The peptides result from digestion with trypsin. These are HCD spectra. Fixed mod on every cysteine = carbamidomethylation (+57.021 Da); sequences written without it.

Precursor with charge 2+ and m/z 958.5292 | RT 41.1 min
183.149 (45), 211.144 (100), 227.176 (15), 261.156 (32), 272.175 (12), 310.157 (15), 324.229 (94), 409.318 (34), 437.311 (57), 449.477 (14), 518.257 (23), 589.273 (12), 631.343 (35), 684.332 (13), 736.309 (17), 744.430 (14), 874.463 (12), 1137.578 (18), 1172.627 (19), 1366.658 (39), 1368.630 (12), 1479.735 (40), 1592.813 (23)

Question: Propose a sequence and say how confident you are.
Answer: LPLLIDNTYEILEQNK, 99%

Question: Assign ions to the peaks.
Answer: 261.156 -> y2+ | 518.257 -> y4+ | 631.343 -> y5+ | 744.430 -> y6+ | 1137.578 -> y9+ | 1366.658 -> y11+ | 1479.735 -> y12+ | 1592.813 -> y13+ | 211.144 -> b2+ | 324.229 -> b3+ | 437.311 -> b4+ | 1172.627 -> b10+ | 183.149 -> a2+ | 409.318 -> a4+ | 227.176 -> internal-LL